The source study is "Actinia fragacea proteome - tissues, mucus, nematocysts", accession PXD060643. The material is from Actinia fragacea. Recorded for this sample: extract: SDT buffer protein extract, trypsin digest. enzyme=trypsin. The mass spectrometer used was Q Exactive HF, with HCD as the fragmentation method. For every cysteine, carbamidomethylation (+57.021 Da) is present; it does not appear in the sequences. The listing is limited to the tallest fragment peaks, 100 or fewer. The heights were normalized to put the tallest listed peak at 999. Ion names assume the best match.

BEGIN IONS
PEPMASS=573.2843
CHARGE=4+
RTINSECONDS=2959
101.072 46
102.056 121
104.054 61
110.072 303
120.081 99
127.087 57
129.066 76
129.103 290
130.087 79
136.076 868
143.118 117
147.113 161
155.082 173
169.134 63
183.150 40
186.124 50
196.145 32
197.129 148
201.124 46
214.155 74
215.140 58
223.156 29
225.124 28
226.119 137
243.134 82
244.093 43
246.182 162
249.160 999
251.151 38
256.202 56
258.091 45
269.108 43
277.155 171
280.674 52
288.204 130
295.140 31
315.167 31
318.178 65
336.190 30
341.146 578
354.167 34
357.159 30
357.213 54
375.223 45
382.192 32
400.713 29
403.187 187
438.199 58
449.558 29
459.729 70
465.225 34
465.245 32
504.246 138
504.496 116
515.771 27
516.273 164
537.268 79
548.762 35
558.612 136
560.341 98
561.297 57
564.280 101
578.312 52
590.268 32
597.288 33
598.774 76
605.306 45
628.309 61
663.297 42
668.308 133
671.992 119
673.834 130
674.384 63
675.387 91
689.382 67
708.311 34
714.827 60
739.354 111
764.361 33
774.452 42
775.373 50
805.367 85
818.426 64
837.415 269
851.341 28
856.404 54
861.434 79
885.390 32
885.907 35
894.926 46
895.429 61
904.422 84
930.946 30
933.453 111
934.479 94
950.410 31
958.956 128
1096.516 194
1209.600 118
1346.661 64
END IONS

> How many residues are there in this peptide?
The peptide is 20 residues long.

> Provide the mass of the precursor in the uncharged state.
With 1.00728 as the proton mass, (m/z − 1.00728) × 4 = 2289.108 Da.

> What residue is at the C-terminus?
Lysine, written K.

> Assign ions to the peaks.
internal GA-CO 101.072
imm(E) 102.056
imm(M) 104.054
imm(H) 110.072
internal PG-CO 127.087
internal GA 129.066
y1-H2O 129.103
y1-NH3 130.087
imm(Y) 136.076
y1 147.113
internal PG 155.082
internal PV-CO 169.134
internal GK 186.124
internal PV 197.129
internal HL-CO 223.156
internal PGA 226.119
internal GAD 244.093
y2 246.182
a2 249.160
internal HL 251.151
internal MH 269.108
b2 277.155
y5^2 280.674
internal EGK 315.167
y6-H2O^2 336.190
internal PGAD 341.146
y3-H2O 357.213
y3 375.223
internal MHL 382.192
y7-H2O^2 400.713
internal PGADP 438.199
y11^3 449.558
internal PVMH 465.225
y18^4 504.246
y18^4 isotope 504.496
internal PGADPV 537.268
y9^2 548.762
y14^3 558.612
y5 560.341
internal PVMHL 578.312
y10^2 605.306
y18^3 671.992
y11^2 673.834
y6 689.382
y12^2 739.354
y7 818.426
y14^2 837.415
b16-H2O^2 885.390
y15^2 894.926
y15^2 isotope 895.429
y8 933.453
y17^2 958.956
y9 1096.516
y10 1209.600
y11 1346.661

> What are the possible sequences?
1. YIPGADPVMHLYDEEGKEVK | 0.99